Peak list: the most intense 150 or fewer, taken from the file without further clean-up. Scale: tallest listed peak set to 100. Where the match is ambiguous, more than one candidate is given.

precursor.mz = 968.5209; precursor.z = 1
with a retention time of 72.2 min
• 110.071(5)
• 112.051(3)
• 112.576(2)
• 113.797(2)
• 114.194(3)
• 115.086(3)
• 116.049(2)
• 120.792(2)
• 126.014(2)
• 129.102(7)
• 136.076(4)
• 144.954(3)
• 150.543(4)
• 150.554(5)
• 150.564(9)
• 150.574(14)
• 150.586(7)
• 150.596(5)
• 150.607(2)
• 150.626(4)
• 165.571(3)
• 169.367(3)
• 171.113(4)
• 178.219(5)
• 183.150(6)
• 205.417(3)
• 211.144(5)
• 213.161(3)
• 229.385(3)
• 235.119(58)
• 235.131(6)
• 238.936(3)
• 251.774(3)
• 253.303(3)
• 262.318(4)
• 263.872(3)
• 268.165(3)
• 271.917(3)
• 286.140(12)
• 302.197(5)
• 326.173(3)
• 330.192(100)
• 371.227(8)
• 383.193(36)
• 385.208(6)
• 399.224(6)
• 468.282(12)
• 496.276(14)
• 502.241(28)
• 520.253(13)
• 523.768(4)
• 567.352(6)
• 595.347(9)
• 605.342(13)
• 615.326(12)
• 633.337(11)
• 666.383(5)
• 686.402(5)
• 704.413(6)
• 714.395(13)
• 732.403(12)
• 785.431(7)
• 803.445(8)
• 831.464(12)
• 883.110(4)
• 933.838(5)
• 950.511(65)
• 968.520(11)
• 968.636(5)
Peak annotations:
| m/z | ion |
|---|---|
| 831.464 | y8 |
| 235.119 | b2 +HP |
| 520.253 | b5 +LGD |
| 633.337 | b6 +I |
| 732.403 | b7 +V |
| 803.445 | b8 +A |
| 502.241 | b5-H2O |
| 615.326 | b6-H2O |
| 714.395 | b7-H2O |
| 785.431 | b8-H2O |
| 605.342 | a6 |
| 704.413 | a7 |
| 950.511 | p-H2O |
| 968.520 | p |
| 268.165 | int PLG |
| 286.140 | int LGD |
| 383.193 | int PLGD |
| 385.208 | int GDIV |
| 399.224 | int LGDI |
| 496.276 | int PLGDI |
| 595.347 | int PLGDIV |
| 110.071 | imm H |
ID: HPLGDIVAF
Estimated confidence: very strong, 99%
Elemental formula: C46H69N11O12
Calculated monoisotopic mass: 967.5127 Da
Precursor mass error: +0.9 ppm
Intensity explained: 54%
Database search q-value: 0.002
Protein: Fatty acid synthase (FASN, P49327)
Protein positions: 1351-1359
Residues the ladder does not order: L3-D5

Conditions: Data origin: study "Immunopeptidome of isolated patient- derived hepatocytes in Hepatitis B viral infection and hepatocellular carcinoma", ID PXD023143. Derived from Homo sapiens. Experimental condition: extract: HLA-I bound peptides (immunoprecipitation). Undigested sample; no protease applied. Mass spectrometer: Orbitrap Fusion Lumos. Fragmentation method: HCD.